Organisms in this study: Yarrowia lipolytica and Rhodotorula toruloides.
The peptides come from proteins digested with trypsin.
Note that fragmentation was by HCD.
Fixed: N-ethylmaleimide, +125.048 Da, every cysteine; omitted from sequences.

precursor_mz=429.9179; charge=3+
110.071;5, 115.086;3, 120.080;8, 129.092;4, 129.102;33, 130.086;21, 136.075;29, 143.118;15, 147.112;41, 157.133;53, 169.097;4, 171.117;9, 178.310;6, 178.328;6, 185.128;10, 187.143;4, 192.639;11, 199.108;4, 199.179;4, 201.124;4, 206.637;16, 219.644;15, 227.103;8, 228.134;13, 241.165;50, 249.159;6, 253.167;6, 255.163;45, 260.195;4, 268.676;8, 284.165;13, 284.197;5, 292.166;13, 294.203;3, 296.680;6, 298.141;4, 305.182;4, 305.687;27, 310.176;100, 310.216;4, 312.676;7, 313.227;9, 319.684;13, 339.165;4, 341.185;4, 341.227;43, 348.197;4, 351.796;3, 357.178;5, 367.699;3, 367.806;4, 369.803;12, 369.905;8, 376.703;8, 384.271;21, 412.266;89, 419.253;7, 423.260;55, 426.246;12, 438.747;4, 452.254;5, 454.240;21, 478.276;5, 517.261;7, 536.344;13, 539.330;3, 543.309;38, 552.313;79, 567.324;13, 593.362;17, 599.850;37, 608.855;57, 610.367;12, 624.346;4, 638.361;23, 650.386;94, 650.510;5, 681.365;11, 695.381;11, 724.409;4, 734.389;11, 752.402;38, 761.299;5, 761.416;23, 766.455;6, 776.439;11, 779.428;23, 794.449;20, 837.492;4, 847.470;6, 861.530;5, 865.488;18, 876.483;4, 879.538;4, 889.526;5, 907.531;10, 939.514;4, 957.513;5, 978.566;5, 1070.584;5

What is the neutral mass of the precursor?
Evaluating 3 × (m/z − 1.00728) gives 1286.732 Da.

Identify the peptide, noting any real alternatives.
ALRAPEGGLIYK [99%]

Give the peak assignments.
129.10 [y1-H2O+]; 130.09 [y1-NH3+]; 136.08 [immonium Y]; 147.11 [y1+]; 157.13 [a2+]; 169.10 [int AP]; 171.12 [b3++]; 185.13 [b2+]; 199.11 [int PE-CO]; 206.64 [b4++]; 227.10 [int PE]; 228.13 [int GGL]; 255.16 [b5++]; 268.68 [y4++]; 284.20 [int GLI]; 292.17 [y2-H2O+]; 298.14 [int APE]; 310.18 [y2+]; 319.68 [b6++]; 341.23 [b3+]; 348.20 [b7++]; 357.18 [int EGGL]; 367.70 [b8-H2O++]; 376.70 [b8++]; 384.27 [a4+]; 412.27 [b4+]; 423.26 [y3+]; 438.75 [y8++]; 454.24 [int RAPE]; 536.34 [y4+]; 543.31 [y10-H2O++]; 552.31 [y10++]; 593.36 [y5+]; 599.85 [y11-H2O++]; 608.86 [y11++]; 610.37 [a6+]; 638.36 [b6+]; 650.39 [y6+]; 695.38 [b7+]; 724.41 [a8+]; 734.39 [b8-H2O+]; 752.40 [b8+]; 761.42 [y7-H2O+]; 779.43 [y7+]; 837.49 [a9+]; 847.47 [b9-H2O+]; 865.49 [b9+]; 876.48 [y8+]; 978.57 [b10+]

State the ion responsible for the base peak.
At m/z 310.176: y2+, corresponding to the last 2 residues (YK), charge 1+.

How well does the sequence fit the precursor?
The mass error is -2.2 ppm, as the calculated m/z is 429.9188.

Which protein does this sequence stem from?
RHTO0S14e01706g1_1 (RHTO0S_14e01706g, A0A061BBH1, Rhodotorula toruloides), residues 690 to 701; the same sequence is also encoded elsewhere (other genes: 2).